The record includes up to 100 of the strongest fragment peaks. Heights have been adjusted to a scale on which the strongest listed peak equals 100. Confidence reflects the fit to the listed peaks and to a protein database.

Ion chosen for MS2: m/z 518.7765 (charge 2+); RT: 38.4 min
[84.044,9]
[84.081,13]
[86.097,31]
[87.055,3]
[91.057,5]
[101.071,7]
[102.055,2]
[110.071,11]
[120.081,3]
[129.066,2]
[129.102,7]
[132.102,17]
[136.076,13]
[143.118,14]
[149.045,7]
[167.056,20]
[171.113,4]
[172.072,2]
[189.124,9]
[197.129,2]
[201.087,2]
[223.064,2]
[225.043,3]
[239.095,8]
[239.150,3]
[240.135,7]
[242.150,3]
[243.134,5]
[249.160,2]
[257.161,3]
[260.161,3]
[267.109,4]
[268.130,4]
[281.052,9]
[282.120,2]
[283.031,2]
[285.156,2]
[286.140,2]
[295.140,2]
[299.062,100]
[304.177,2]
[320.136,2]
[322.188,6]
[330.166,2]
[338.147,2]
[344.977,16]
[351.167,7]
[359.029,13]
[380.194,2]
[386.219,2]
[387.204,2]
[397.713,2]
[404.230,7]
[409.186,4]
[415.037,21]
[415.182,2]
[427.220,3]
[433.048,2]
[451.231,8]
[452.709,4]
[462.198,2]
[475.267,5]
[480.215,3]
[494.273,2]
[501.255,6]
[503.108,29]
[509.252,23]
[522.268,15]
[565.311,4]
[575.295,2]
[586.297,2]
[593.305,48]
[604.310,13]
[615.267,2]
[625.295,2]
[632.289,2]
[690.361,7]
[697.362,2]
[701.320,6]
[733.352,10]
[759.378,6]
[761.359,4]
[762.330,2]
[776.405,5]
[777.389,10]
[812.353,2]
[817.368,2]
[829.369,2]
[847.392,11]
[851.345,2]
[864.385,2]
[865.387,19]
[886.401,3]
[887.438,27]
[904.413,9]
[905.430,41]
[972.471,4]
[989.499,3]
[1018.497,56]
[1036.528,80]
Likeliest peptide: ALHEAAPSQL
Probability: 0.99
Modifications: none
Precursor error: +3.4 ppm
Explained intensity: 27%
Cleavages seen: 7 of 9
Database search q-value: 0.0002
From protein: Uncharacterized protein C1orf198 (C1orf198, Q9H425)
Protein positions: 274-283
Species: Homo sapiens
Neutral mass: 1035.538 Da
Residues whose order the peaks leave open: A1-H3
Identified fragments: E-H2O immonium at 84.044, L/I immonium at 86.097, Q immonium at 101.071, E immonium at 102.055, H immonium at 110.071, y1 at 132.102, int(AAP) at 240.135, y2-H2O at 242.150, y2-NH3 at 243.134, y2 at 260.161, b3-H2O at 304.177, int(HEA-H2O) at 320.136, b3 at 322.188, y3-NH3 at 330.166, int(HEA) at 338.147, b8-H2O^2+ at 380.194, int(HEAA) at 409.186, y4-NH3 at 427.220, b4 at 451.231, a5 at 494.273, b5 at 522.268, a6 at 565.311, b6-H2O at 575.295, b6 at 593.305, b7 at 690.361, b8-H2O at 759.378, b8 at 777.389, b9-H2O at 887.438
Looks chimeric with: KQFAEENGL, 2+, precursor 518.26. Ions: y2 at 189.124, b2 at 257.161, b3 at 404.230, b4 at 475.267, b5 at 604.310, y6 at 632.289, b6 at 733.352, b7 at 847.392, b8 at 904.413

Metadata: Derived from Homo sapiens. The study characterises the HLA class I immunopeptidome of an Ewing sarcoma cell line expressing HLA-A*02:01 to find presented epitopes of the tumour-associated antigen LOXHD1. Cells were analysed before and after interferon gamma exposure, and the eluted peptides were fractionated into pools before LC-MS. Conditions of this sample: run type: fraction series; strain: SK-N-MC expressing HLA-A*02:01; material: cells; health: Ewing sarcoma; treatment: untreated; extract: HLA class I peptides (bb7.2 immunoprecipitation); fraction: 4. Note that the peptides were measured with no protease digestion. The instrument used was Orbitrap Fusion.